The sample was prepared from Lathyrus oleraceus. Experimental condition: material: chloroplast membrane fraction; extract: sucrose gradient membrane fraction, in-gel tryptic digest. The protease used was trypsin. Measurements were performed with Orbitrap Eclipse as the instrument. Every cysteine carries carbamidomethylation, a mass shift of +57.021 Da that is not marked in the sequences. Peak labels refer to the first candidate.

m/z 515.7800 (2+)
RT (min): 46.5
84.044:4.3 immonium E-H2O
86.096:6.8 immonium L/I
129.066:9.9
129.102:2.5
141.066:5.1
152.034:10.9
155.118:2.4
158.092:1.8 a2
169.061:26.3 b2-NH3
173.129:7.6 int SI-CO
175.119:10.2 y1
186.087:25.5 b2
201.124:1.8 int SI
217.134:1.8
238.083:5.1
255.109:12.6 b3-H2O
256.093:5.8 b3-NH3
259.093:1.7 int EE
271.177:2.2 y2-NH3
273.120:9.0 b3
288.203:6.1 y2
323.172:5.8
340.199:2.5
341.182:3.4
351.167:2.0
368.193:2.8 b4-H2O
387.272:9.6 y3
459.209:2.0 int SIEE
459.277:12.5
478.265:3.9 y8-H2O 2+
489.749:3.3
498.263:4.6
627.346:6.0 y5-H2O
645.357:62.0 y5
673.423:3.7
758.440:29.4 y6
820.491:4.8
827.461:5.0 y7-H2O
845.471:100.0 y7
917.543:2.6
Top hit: GQSIEEVLR, near certain, 99%
Modified residues: none
Theoretical neutral mass: 1029.5455 Da
Error: -0.0 ppm
Protein: Uncharacterized protein (KIW84_061211, A0A9D5A426)
Protein positions: 147-155
Species: Pisum sativum
Measured neutral mass: 1029.545 Da
Stretches of unproven order: G1-Q2